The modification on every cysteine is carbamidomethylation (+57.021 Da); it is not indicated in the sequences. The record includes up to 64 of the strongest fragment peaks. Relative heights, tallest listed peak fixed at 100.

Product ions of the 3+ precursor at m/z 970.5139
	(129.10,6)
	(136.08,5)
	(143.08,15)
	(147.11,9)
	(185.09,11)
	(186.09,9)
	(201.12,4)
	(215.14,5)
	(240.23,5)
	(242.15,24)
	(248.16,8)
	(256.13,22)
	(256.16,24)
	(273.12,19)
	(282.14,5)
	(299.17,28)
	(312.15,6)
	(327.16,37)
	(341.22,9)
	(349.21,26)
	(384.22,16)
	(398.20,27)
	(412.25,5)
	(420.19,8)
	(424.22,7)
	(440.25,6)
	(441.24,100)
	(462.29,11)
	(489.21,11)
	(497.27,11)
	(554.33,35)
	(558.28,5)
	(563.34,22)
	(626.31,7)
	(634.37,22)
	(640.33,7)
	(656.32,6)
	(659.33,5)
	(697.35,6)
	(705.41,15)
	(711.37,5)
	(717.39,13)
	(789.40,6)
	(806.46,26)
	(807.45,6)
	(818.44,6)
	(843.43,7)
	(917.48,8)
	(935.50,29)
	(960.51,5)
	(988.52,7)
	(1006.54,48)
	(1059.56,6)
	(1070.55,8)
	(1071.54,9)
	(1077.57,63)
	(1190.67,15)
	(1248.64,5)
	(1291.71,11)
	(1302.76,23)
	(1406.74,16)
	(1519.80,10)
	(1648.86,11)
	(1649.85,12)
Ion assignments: 147.11 y1 | 248.16 y2 | 349.21 y3 | 462.29 y4 | 563.34 y5 | 634.37 y6 | 705.41 y7 | 806.46 y8 | 935.50 y9 | 1006.54 y10 | 1077.57 y11 | 1190.67 y12 | 1291.71 y13 | 1406.74 y14 | 1648.86 y16 | 143.08 b1 | 256.16 b2 | 384.22 b3 | 441.24 b4 | 554.33 b5 | 717.39 b6 | 960.51 b9 | 129.10 y1-H2O | 917.48 y9-H2O | 988.52 y10-H2O | 1059.56 y11-H2O | 424.22 b4-NH3 | 843.43 b8-H2O | 186.09 internal QG | 201.12 internal VT | 215.14 internal TL | 242.15 internal IQ | 299.17 internal IQG | 412.25 internal IQGL | 136.08 imm. Y | 1649.85 y16 13C
Top hit: (+43.01)-VIQGLYSGVTTVELDTLAAETAATLTTK
Estimated confidence: high, 99%
Modifications: carbamylation on the N-terminus
Precursor error: -2.8 ppm
Species: Homo sapiens
Measured neutral mass: 2908.520 Da

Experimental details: The sample comes from Homo sapiens. Sample conditions: run type: fraction series; strain: HEK293; material: cells; dose: 1 mg peptide; fraction: 01. The peptides come from proteins digested with trypsin. Frag. method: HCD.